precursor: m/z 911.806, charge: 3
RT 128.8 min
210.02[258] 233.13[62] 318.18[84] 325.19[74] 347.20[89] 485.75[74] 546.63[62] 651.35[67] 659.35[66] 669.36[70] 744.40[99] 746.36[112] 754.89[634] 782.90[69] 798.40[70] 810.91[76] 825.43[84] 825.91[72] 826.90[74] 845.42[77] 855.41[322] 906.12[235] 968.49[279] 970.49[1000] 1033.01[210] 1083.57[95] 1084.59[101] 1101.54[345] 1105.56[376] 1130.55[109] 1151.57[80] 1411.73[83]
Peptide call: LFGLTHELLGGVTYAQGETRQDTAR
ID confidence: 90%
PTMs: none | Elemental formula: C119H189N35O39 | Monoisotopic mass: 2732.3882 Da | Share of listed intensity explained: 34% | Backbone bonds with an ion: 7 of 24 | Protein: Fe(3+)-pyochelin receptor (fptA, P42512) | Measured neutral mass: 2732.396 Da | Residues the ladder does not order: L1-G3, L4-T5, G11-D22, T23-R25
Annotation: 347.20 y3; 826.90 y15²⁺; 855.41 y16²⁺; 968.49 y18²⁺; 1033.01 y19²⁺; 1101.54 y20²⁺; 318.18 b3; 669.36 b6; 798.40 b7; 651.35 b6-H2O; 906.12 precursor-NH3³⁺

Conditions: The specimen is from Pseudomonas aeruginosa PAO1. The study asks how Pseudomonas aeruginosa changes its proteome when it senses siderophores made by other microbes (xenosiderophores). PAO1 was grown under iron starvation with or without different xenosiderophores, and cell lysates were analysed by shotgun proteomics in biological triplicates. Sample details: strain: PAO1; material: cell lysate; medium: iron-starvation medium. Peptides were produced with trypsin as the protease. Analysis was carried out on Q Exactive.